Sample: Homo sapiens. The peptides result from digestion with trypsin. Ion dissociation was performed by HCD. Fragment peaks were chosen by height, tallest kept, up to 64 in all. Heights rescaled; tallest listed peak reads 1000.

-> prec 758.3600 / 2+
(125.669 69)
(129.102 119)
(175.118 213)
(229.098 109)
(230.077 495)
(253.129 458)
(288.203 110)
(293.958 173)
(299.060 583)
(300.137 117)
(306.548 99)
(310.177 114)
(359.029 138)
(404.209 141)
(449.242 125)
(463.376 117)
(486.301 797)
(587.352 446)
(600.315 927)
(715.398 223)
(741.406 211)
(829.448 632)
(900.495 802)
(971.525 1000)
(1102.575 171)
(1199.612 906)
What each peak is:
| m/z | ion |
|---|---|
| 175.118 | y1 |
| 288.203 | y2 |
| 486.301 | y4 |
| 587.352 | y5 |
| 715.398 | y6 |
| 829.448 | y7 |
| 900.495 | y8 |
| 971.525 | y9 |
| 1102.575 | y10 |
| 1199.612 | y11 |
| 600.315 | y11++ |
| 230.077 | b2 |
| 300.137 | int(PMA) |
Top candidate: NN[+0.9840]SPMAANQTPTLR
Confidence: 45%
Alternative assignments: N[+0.9840]NSPMAANQTPTLR (40%)
The peaks do not settle the modification site.
Taxon: Homo sapiens | Observed mass: 1514.705 Da